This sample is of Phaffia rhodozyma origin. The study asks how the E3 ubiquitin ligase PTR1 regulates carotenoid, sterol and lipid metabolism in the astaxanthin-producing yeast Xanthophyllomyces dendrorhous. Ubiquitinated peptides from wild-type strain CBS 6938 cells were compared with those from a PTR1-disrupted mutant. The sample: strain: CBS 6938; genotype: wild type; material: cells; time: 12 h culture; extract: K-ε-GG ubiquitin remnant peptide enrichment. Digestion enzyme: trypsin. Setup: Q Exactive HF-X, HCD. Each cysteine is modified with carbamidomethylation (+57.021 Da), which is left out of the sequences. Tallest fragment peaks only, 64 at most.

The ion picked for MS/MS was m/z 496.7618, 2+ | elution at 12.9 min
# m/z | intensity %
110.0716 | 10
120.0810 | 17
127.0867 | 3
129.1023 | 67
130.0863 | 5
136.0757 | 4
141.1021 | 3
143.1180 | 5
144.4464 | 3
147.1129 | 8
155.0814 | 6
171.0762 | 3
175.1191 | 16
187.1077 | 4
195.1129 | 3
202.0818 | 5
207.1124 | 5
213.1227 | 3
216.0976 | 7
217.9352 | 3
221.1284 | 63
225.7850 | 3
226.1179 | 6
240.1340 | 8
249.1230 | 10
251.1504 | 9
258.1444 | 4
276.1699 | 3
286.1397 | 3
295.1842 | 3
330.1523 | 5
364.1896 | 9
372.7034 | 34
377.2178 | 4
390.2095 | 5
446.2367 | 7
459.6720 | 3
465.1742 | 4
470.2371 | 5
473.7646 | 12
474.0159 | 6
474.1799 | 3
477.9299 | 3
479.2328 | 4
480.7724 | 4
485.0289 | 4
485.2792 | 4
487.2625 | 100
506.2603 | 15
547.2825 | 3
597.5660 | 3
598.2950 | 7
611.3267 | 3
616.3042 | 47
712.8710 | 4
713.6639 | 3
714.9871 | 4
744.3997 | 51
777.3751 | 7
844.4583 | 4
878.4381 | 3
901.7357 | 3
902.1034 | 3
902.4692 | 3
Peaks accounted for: y1+ (175.1191) | y3+ (390.2095) | y4+ (487.2625) | y5+ (616.3042) | y6+ (744.3997) | y6++ (372.7034) | y7++ (446.2367) | b2+ (249.1230) | b3+ (377.2178) | b4+ (506.2603) | y4-NH3+ (470.2371) | y5-H2O+ (598.2950) | y6-NH3++ (364.1896) | a2+ (221.1284) | int(SQ) (216.0976) | int(KE-H2O) (240.1340) | int(KE) (258.1444) | int(FK) (276.1699) | Imm-F (120.0810)
Candidate sequences:
* TFKEPSQR	0.99
PTMs: none | Formula: C43H69N13O14 | Error: +0.4 ppm | Bonds covered: 6 of 7 | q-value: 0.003 | Organism: Phaffia rhodozyma | Neutral mass: 991.509 Da | Termini: one end was not made by the enzyme